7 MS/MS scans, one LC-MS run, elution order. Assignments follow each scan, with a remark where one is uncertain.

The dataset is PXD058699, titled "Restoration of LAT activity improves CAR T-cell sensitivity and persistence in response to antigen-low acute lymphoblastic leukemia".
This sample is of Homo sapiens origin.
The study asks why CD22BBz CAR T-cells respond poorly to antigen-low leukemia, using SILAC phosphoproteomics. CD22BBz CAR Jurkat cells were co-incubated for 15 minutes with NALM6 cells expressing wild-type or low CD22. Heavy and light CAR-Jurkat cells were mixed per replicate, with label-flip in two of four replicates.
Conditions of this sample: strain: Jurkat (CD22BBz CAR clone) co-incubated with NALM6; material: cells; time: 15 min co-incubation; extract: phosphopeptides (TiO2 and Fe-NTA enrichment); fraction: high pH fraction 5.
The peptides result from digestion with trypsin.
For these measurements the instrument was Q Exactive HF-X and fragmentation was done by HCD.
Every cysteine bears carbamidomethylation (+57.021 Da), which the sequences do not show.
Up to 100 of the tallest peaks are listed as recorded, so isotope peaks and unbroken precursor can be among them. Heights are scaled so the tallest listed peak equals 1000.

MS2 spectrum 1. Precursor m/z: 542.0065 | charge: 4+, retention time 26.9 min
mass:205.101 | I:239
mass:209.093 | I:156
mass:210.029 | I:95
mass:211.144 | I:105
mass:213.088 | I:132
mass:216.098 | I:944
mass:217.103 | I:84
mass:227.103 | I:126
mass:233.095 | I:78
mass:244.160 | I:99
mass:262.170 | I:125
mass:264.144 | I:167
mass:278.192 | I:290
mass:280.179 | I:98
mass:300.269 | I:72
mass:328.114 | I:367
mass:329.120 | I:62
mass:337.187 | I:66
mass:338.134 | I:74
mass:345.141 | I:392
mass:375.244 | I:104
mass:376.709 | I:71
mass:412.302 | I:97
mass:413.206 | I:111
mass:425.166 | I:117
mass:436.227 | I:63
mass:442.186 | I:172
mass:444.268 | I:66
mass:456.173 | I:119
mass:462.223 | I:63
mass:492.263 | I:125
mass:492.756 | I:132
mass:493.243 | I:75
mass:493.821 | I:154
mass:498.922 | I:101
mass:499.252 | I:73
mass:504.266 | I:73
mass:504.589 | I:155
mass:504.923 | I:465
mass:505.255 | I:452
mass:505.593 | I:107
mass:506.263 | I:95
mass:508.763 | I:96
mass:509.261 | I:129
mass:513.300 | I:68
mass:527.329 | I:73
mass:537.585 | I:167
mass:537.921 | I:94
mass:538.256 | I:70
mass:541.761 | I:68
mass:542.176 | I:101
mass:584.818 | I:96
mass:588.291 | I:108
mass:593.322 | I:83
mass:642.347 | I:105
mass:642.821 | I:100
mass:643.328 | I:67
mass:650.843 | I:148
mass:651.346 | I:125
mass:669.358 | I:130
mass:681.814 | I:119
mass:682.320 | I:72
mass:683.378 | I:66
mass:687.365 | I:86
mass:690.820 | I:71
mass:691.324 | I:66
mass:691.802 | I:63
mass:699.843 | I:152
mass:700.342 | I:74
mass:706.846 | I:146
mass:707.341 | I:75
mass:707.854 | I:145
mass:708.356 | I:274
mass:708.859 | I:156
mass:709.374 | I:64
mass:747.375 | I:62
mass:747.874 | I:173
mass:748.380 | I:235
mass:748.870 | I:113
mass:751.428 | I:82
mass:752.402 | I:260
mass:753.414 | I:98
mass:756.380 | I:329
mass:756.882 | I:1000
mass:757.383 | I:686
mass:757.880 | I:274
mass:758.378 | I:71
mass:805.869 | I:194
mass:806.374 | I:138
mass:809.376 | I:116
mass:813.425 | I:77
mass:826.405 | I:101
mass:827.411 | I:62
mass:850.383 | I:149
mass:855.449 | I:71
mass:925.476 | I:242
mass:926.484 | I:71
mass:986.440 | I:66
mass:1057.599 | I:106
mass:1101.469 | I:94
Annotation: 280.179 is y2 | 412.302 is y3 | 527.329 is y4 | 642.347 is y5 | 699.843 is y11(2+) | 805.869 is y13(2+) | 537.585 is y13(3+) | 216.098 is b2 | 345.141 is b3 | 442.186 is b4 | 262.170 is y2-18 | 826.405 is y7-98 | 925.476 is y8-98 | 1057.599 is y9-98 | 593.322 is y10-98(2+) | 650.843 is y11-98(2+) | 690.820 is y11-18(2+) | 708.356 is y12-98(2+) | 756.882 is y13-98(2+) | 813.425 is y14-98(2+) | 328.114 is b3-17 | 425.166 is b4-17 | 456.173 is PDDQ internal | 588.291 is PDDQK(+4.03) internal | 687.365 is PDDQK(+4.03)V internal | 217.103 is b2 M+1 | 329.120 is b3-17 M+1 | 537.921 is y13(3+) M+1 | 538.256 is y13(3+) M+2 | 651.346 is y11-98(2+) M+1 | 691.324 is y11-18(2+) M+1 | 700.342 is y11(2+) M+1 | 708.859 is y12-98(2+) M+1 | 757.383 is y13-98(2+) M+1 | 757.880 is y13-98(2+) M+2 | 758.378 is y13-98(2+) M+3 | 806.374 is y13(2+) M+1 | 827.411 is y7-98 M+1 | 926.484 is y8-98 M+1
Likeliest peptide: SQEPIPDDQK(+4.03)VS(+79.97)DDDK(+4.03)EK(+4.03) (confident)
Modifications: a SILAC label on K10, phosphorylation on S12, a SILAC label on K16 and a SILAC label on K18
Intensity explained: 49%
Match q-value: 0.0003

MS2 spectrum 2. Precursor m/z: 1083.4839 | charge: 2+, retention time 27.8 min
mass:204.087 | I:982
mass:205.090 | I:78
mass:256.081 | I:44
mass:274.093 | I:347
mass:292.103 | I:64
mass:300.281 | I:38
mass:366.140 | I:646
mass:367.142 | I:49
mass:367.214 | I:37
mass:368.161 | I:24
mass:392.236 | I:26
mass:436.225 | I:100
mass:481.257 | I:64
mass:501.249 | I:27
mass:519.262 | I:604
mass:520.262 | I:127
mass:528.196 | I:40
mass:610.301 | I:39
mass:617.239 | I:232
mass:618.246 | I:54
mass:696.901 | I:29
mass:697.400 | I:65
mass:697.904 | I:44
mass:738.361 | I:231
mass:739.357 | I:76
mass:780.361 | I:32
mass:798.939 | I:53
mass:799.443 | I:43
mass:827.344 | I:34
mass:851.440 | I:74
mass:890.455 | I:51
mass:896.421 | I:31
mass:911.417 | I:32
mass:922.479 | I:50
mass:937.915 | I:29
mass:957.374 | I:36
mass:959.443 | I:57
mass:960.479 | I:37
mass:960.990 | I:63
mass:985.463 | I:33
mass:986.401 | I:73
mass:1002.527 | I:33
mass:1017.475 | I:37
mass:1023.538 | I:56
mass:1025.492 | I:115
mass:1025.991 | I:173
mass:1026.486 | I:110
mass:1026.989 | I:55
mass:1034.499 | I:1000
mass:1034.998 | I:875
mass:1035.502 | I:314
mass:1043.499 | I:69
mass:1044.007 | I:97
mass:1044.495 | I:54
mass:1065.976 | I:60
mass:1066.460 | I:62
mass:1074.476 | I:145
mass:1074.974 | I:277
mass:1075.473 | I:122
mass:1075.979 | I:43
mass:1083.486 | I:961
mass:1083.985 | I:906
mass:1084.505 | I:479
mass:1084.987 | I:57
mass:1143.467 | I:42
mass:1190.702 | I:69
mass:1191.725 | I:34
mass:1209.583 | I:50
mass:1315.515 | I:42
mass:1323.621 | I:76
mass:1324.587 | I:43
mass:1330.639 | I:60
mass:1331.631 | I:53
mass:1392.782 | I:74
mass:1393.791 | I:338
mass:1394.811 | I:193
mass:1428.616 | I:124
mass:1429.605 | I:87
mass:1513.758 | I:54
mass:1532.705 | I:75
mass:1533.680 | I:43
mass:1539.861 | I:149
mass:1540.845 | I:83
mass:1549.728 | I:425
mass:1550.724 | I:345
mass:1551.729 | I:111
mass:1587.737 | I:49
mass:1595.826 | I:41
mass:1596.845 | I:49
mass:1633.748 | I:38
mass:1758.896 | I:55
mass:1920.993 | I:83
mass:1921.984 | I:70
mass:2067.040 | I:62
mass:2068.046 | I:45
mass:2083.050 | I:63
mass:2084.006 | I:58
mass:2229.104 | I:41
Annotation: 367.214 is y3 | 481.257 is y4 | 610.301 is y5 | 738.361 is y7 | 851.440 is y8 | 922.479 is y9 | 1023.538 is y10 | 1209.583 is y12 | 1323.621 is y13 | 1549.728 is y15 | 436.225 is b4 | 617.239 is b5 | 957.374 is b8 | 1315.515 is b12 | 1428.616 is b13 | 1532.705 is y15-17 | 519.262 is b5-98 | 1330.639 is b13-98 | 1587.737 is b16-98 | 959.443 is b19-98(2+) | 1034.499 is precursor-98(2+) | 1074.476 is precursor-18(2+) | 1074.974 is precursor-17(2+) | 1083.486 is precursor(2+) | 520.262 is b5-98 M+1 | 618.246 is b5 M+1 | 1034.998 is precursor-98(2+) M+1 | 1035.502 is precursor-98(2+) M+2 | 1075.473 is precursor-17(2+) M+1 | 1075.979 is precursor-17(2+) M+2 | 1083.985 is precursor(2+) M+1 | 1331.631 is b13-98 M+1 | 1550.724 is y15 M+1 | 1551.729 is y15 M+2
Likeliest peptide: TGR(+6.02)DT(+79.97)PENGETAIGAENSEK(+4.03) (fairly confident)
Modifications: a heavy SILAC label on R3, phosphorylation on T5 and a SILAC label on K20
Intensity explained: 55%
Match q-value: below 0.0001

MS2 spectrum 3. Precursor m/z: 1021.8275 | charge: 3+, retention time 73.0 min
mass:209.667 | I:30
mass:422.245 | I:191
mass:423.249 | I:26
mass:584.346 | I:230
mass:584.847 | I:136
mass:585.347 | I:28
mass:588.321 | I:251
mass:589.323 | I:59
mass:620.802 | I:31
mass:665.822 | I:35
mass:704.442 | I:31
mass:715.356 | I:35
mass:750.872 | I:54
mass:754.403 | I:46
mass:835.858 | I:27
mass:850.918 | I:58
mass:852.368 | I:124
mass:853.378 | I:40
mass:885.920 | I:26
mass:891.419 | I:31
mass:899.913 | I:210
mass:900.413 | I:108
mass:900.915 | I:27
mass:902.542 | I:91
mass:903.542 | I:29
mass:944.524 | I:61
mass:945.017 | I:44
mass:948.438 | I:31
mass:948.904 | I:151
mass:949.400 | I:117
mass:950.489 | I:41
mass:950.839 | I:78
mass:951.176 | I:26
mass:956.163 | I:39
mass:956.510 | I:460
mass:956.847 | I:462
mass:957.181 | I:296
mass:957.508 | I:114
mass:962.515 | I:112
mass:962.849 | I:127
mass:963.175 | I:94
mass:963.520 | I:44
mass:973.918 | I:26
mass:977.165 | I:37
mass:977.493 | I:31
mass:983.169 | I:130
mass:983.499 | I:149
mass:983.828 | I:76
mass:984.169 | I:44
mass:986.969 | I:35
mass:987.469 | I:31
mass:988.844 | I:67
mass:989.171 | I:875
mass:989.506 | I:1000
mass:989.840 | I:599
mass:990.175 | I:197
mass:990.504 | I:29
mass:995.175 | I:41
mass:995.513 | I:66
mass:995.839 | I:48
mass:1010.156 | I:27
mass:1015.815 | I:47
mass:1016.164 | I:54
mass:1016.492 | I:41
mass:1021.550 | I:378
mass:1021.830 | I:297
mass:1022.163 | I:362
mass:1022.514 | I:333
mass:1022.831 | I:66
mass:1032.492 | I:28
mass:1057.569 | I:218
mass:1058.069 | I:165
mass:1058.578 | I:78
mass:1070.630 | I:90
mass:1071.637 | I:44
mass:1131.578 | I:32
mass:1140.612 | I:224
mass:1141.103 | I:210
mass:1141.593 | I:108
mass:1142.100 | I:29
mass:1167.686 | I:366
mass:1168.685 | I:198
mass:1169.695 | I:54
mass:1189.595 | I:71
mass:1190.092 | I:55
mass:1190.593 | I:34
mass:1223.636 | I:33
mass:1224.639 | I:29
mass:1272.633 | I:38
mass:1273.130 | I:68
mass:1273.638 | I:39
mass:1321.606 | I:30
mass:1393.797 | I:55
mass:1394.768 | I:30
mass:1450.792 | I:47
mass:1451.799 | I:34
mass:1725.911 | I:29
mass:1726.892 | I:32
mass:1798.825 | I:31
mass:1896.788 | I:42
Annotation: 704.442 is y6 | 902.542 is y8 | 1070.630 is y10 | 1167.686 is y11 | 584.346 is y11(2+) | 1393.797 is y13 | 1450.792 is y14 | 1725.911 is y17 | 944.524 is y18(2+) | 1057.569 is y20(2+) | 1189.595 is y22(2+) | 1321.606 is y24(2+) | 422.245 is b4 | 835.858 is b15(2+) | 1896.788 is b17 | 948.904 is b17(2+) | 1140.612 is y22-98(2+) | 1272.633 is y24-98(2+) | 588.321 is b6-98 | 852.368 is b8-98 | 620.802 is b11-98(2+) | 1798.825 is b17-98 | 899.913 is b17-98(2+) | 948.438 is b18-98(2+) | 1032.492 is b20-98(2+) | 989.171 is precursor-98(3+) | 1015.815 is precursor-18(3+) | 1016.164 is precursor-17(3+) | 1021.830 is precursor(3+) | 423.249 is b4 M+1 | 584.847 is y11(2+) M+1 | 585.347 is y11(2+) M+2 | 589.323 is b6-98 M+1 | 853.378 is b8-98 M+1 | 900.413 is b17-98(2+) M+1 | 900.915 is b17-98(2+) M+2 | 903.542 is y8 M+1 | 949.400 is b17(2+) M+1 | 989.506 is precursor-98(3+) M+1 | 989.840 is precursor-98(3+) M+2 | 990.175 is precursor-98(3+) M+3 | 1016.492 is precursor-17(3+) M+1 | 1022.163 is precursor(3+) M+1 | 1058.069 is y20(2+) M+1 | 1058.578 is y20(2+) M+2 | 1071.637 is y10 M+1 | 1168.685 is y11 M+1 | 1169.695 is y11 M+2 | 1190.092 is y22(2+) M+1 | 1190.593 is y22(2+) M+2 | 1273.130 is y24-98(2+) M+1 | 1273.638 is y24-98(2+) M+2 | 1451.799 is y14 M+1
Likeliest peptide: SATR(+6.02)PS(+79.97)PS(+79.97)PER(+6.02)SSTGPEPPAPTPLLAER(+6.02) (confident)
Modifications: a heavy SILAC label on R4, phosphorylation on S6, phosphorylation on S8, a heavy SILAC label on R11 and a heavy SILAC label on R28
Intensity explained: 63%
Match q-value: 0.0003

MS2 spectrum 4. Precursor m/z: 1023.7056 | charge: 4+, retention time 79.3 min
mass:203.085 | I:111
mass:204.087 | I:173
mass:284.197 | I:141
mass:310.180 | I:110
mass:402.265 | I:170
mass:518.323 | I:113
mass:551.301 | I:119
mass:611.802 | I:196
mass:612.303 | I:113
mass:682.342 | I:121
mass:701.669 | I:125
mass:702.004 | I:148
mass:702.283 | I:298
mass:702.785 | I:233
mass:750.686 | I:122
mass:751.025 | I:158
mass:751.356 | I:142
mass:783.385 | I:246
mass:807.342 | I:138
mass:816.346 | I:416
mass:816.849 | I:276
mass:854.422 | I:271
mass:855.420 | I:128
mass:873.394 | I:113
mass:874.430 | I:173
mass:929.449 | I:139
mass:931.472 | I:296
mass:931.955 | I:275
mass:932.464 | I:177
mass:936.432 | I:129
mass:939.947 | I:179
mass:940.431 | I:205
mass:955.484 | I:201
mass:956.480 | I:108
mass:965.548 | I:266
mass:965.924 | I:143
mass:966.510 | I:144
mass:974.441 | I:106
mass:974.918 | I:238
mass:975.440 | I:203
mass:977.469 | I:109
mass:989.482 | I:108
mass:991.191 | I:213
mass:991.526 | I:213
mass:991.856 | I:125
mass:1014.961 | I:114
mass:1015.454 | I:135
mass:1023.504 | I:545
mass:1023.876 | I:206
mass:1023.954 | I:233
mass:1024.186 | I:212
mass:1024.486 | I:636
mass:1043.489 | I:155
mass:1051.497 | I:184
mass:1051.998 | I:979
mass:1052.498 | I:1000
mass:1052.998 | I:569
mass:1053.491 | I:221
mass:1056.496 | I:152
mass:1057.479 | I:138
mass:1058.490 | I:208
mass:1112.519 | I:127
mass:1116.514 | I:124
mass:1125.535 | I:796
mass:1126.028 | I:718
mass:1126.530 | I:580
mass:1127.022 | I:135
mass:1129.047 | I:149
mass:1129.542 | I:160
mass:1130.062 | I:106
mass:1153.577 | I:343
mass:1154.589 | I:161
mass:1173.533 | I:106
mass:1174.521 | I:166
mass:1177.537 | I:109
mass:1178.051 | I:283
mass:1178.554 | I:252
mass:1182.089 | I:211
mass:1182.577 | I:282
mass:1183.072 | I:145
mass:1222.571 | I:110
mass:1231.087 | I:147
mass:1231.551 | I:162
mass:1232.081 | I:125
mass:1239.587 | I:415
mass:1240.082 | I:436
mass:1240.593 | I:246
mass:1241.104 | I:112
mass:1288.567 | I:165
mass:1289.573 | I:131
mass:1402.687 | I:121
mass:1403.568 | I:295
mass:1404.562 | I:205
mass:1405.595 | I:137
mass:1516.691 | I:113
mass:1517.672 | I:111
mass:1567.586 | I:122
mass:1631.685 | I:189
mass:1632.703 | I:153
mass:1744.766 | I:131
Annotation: 310.180 is y2 | 874.430 is y14(2+) | 931.472 is y15(2+) | 1174.521 is y19(2+) | 1231.087 is y20(2+) | 1517.672 is y25(2+) | 402.265 is b4 | 929.449 is b9 | 1058.490 is b10 | 1173.533 is b11 | 1288.567 is b12 | 1403.568 is b13 | 702.283 is b13(2+) | 1631.685 is b15 | 816.346 is b15(2+) | 1744.766 is b16 | 974.918 is b18(2+) | 1051.998 is y18-98(2+) | 1125.535 is y19-98(2+) | 1182.089 is y20-98(2+) | 1222.571 is y20-17(2+) | 1239.587 is y21-98(2+) | 807.342 is b15-18(2+) | 965.924 is b18-18(2+) | 702.785 is b13(2+) M+1 | 816.849 is b15(2+) M+1 | 1052.498 is y18-98(2+) M+1 | 1052.998 is y18-98(2+) M+2 | 1053.491 is y18-98(2+) M+3 | 1126.028 is y19-98(2+) M+1 | 1126.530 is y19-98(2+) M+2 | 1240.082 is y21-98(2+) M+1 | 1240.593 is y21-98(2+) M+2 | 1241.104 is y21-98(2+) M+3 | 1289.573 is b12 M+1 | 1404.562 is b13 M+1
Likeliest peptide: K(+4.03)PATPAEDDEDDDIDLFGS(+79.97)DNEEEDK(+4.03)EAAQLR(+6.02)EER(+6.02) (fairly confident)
Modifications: a SILAC label on K1, phosphorylation on S19, a SILAC label on K26, a heavy SILAC label on R32 and a heavy SILAC label on R35
Intensity explained: 49%
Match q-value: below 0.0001

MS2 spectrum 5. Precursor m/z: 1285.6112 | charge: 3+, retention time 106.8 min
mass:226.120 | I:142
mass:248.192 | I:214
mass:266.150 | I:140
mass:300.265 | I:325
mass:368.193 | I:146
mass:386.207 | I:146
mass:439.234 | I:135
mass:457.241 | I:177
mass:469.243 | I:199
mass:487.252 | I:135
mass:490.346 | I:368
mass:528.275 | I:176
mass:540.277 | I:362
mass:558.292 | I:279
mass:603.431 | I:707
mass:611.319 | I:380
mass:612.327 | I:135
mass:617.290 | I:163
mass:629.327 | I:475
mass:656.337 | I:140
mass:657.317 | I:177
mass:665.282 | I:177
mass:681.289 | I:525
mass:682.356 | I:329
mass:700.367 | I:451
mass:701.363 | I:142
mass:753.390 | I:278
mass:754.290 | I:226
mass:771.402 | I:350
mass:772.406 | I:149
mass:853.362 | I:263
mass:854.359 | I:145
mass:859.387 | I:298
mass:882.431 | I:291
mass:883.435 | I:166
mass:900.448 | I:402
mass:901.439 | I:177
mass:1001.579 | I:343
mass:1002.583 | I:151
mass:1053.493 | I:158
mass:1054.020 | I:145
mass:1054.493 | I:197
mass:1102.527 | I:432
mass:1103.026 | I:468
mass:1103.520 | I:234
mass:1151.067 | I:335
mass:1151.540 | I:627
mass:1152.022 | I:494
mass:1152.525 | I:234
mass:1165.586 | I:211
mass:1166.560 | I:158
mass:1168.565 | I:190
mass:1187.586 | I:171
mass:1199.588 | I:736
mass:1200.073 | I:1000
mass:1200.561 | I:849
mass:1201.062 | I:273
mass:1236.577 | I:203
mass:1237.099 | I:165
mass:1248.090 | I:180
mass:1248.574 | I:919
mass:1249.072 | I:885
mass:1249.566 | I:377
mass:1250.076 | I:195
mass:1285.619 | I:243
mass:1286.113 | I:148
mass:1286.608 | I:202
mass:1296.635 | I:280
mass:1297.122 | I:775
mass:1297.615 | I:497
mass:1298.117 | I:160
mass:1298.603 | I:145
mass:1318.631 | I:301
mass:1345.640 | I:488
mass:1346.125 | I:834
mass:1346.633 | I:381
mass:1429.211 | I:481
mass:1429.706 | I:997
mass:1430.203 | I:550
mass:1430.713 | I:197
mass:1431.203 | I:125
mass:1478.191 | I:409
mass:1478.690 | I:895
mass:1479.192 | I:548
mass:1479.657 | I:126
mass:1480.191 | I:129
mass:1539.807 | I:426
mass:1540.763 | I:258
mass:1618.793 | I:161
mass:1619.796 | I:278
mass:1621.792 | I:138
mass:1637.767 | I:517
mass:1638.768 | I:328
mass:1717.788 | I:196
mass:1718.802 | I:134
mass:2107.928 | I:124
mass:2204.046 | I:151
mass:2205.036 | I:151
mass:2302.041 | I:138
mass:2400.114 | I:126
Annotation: 490.346 is y4 | 603.431 is y5 | 1001.579 is y9 | 1168.565 is y10 | 1637.767 is y14 | 2107.928 is y18 | 2302.041 is y20 | 1248.574 is y22(2+) | 1297.122 is y23(2+) | 1345.640 is y24(2+) | 1478.191 is y27(2+) | 487.252 is b6 | 558.292 is b7 | 629.327 is b8 | 700.367 is b9 | 771.402 is b10 | 900.448 is b11 | 1165.586 is b14 | 1151.540 is y10-17 | 1539.807 is y14-98 | 1054.020 is y19-98(2+) | 2204.046 is y20-98 | 1102.527 is y20-98(2+) | 1151.067 is y21-98(2+) | 1199.588 is y22-98(2+) | 1248.090 is y23-98(2+) | 1296.635 is y24-98(2+) | 1429.211 is y27-98(2+) | 226.120 is b3-18 | 469.243 is b6-18 | 540.277 is b7-18 | 611.319 is b8-18 | 682.356 is b9-18 | 753.390 is b10-18 | 882.431 is b11-18 | 1285.619 is precursor(3+) | 266.150 is PPA internal | 665.282 is PPPEED internal | 612.327 is b8-18 M+1 | 772.406 is b10 M+1 | 883.435 is b11-18 M+1 | 1002.583 is y9 M+1 | 1103.026 is y20-98(2+) M+1 | 1103.520 is y20-98(2+) M+2 | 1249.072 is y22(2+) M+1 | 1249.566 is y22(2+) M+2 | 1250.076 is y22(2+) M+3 | 1297.615 is y23(2+) M+1 | 1298.117 is y23(2+) M+2 | 1429.706 is y27-98(2+) M+1 | 1430.203 is y27-98(2+) M+2 | 1430.713 is y27-98(2+) M+3 | 1478.690 is y27(2+) M+1 | 1479.192 is y27(2+) M+2 | 1638.768 is y14 M+1 | 2205.036 is y20-98 M+1
Likeliest peptide: TAATAAAAAAEPPAPPPPPPPEEDPEQDS(+79.97)GPEDLPLVR(+6.02) (confident)
Modifications: phosphorylation on S29 and a heavy SILAC label on R38
Intensity explained: 65%
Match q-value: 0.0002

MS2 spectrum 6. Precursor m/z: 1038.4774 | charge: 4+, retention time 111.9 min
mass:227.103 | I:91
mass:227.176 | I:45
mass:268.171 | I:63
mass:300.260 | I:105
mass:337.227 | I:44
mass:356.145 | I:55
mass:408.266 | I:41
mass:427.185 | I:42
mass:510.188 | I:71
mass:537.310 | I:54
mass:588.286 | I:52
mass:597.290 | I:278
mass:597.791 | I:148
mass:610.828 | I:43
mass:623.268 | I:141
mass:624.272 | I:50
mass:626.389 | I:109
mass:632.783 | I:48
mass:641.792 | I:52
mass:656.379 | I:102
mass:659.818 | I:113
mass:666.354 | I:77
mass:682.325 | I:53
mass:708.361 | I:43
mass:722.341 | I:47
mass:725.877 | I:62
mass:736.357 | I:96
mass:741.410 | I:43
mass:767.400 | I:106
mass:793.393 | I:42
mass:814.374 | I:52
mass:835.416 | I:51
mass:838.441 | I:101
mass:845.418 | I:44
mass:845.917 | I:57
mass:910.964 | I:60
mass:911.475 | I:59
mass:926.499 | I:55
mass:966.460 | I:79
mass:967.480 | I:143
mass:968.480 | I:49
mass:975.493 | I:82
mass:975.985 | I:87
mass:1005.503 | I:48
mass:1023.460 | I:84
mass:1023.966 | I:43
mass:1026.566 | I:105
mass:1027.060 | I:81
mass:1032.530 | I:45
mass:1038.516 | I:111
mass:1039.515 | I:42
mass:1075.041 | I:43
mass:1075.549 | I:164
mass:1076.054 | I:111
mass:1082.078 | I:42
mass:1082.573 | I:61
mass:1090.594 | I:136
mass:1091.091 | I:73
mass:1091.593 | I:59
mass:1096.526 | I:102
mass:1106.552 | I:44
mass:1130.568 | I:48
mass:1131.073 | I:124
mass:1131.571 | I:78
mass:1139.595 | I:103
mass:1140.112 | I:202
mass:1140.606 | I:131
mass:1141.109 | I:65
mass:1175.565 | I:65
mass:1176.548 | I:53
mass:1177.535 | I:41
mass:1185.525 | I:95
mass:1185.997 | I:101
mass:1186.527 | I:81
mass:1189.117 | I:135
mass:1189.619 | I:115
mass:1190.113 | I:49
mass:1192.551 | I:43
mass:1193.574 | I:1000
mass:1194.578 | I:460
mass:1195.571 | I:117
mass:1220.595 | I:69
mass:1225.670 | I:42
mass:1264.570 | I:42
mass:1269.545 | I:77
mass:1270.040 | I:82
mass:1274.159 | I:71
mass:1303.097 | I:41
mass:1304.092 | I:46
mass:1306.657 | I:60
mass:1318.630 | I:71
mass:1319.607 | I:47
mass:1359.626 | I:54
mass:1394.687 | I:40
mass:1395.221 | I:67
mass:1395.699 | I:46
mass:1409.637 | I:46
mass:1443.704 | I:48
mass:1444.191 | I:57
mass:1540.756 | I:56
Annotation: 337.227 is y3 | 408.266 is y4 | 537.310 is y5 | 666.354 is y6 | 767.400 is y7 | 838.441 is y8 | 967.480 is y9 | 1096.526 is y10 | 1193.574 is y11 | 597.290 is y11(2+) | 1306.657 is y12 | 1540.756 is y14 | 1175.565 is y11-18 | 1176.548 is y11-17 | 588.286 is y11-18(2+) | 1177.535 is b12-18 | 356.145 is PEE internal | 427.185 is PEEA internal | 597.791 is y11(2+) M+1 | 968.480 is y9 M+1 | 1194.578 is y11 M+1 | 1195.571 is y11 M+2
Likeliest peptide: AAPPPPALT(+79.97)PDSQTVDSSCK(+4.03)T(+79.97)PEVSFLPEEATEEAGVR(+6.02) (doubtful) or AAPPPPALT(+79.97)PDS(+79.97)QTVDSSCK(+4.03)TPEVSFLPEEATEEAGVR(+6.02) (doubtful) or AAPPPPALT(+79.97)PDSQTVDSS(+79.97)CK(+4.03)TPEVSFLPEEATEEAGVR(+6.02) (doubtful) or AAPPPPALT(+79.97)PDSQTVDS(+79.97)SCK(+4.03)TPEVSFLPEEATEEAGVR(+6.02) (doubtful)
The doubt is over which residue is modified.

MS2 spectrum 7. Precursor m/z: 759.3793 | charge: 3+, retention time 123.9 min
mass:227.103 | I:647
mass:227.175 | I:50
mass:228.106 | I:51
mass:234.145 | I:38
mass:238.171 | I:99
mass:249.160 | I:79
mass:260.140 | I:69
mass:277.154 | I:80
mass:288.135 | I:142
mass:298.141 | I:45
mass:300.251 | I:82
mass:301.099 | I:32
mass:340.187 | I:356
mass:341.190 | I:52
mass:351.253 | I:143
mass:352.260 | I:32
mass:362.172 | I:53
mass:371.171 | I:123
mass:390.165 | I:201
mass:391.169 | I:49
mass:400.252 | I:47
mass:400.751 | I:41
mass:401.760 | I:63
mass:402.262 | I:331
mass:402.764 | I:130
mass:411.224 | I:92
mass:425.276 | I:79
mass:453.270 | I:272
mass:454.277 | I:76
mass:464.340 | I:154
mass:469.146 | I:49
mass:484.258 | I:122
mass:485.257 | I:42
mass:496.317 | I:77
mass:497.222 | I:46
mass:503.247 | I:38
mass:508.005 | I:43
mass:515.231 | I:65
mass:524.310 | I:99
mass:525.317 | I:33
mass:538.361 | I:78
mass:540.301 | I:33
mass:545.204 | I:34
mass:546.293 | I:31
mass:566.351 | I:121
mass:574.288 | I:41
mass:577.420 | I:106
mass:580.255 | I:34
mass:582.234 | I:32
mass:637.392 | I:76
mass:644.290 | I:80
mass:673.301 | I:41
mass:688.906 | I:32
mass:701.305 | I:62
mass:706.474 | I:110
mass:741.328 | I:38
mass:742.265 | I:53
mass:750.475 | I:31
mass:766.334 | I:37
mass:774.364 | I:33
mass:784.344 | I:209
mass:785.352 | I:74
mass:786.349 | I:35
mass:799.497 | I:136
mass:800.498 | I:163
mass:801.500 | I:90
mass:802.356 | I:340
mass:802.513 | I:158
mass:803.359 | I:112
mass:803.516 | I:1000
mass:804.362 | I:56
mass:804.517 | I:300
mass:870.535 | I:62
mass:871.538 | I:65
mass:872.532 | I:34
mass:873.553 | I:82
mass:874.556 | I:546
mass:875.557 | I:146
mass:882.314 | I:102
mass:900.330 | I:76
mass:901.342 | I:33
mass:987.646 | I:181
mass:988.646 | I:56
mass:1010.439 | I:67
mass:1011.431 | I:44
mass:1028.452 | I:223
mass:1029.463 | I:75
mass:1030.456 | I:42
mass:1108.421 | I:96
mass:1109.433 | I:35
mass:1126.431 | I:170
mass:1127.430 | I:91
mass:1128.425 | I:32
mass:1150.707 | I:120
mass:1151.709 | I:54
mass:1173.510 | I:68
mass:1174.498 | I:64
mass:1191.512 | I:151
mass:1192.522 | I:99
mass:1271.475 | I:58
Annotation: 238.171 is y2 | 351.253 is y3 | 464.340 is y4 | 577.420 is y5 | 706.474 is y6 | 803.516 is y7 | 402.262 is y7(2+) | 874.556 is y8 | 987.646 is y9 | 1150.707 is y10 | 688.906 is y12(2+) | 288.135 is b2 | 469.146 is b3 | 582.234 is b4 | 742.265 is b5 | 900.330 is b7 | 1126.431 is b9 | 371.171 is b3-98 | 484.258 is b4-98 | 644.290 is b5-98 | 701.305 is b6-98 | 802.356 is b7-98 | 882.314 is b7-18 | 1028.452 is b9-98 | 1108.421 is b9-18 | 1191.512 is b10-98 | 1271.475 is b10-18 | 260.140 is a2 | 227.103 is PE internal | 227.175 is II internal | 249.160 is YL-28 internal | 277.154 is YL internal | 298.141 is APE internal | 340.187 is PEI internal | 390.165 is PEY internal | 411.224 is LAPE internal | 453.270 is PEII internal | 574.288 is PEYLA internal | 228.106 is PE internal M+1 | 341.190 is PEI internal M+1 | 391.169 is PEY internal M+1 | 402.764 is y7(2+) M+1 | 454.277 is PEII internal M+1 | 485.257 is b4-98 M+1 | 803.359 is b7-98 M+1 | 804.362 is b7-98 M+2 | 804.517 is y7 M+1 | 875.557 is y8 M+1 | 988.646 is y9 M+1 | 1029.463 is b9-98 M+1 | 1109.433 is b9-18 M+1 | 1127.430 is b9 M+1 | 1128.425 is b9 M+2 | 1151.709 is y10 M+1 | 1192.522 is b10-98 M+1
Likeliest peptide: TWT(+79.97)LCGTPEYLAPEIILSK(+4.03) (fairly confident) or T(+79.97)WTLCGTPEYLAPEIILSK(+4.03) (doubtful)
The doubt is over which residue is modified.
Modifications: phosphorylation on T3 and a SILAC label on K19
Intensity explained: 74%
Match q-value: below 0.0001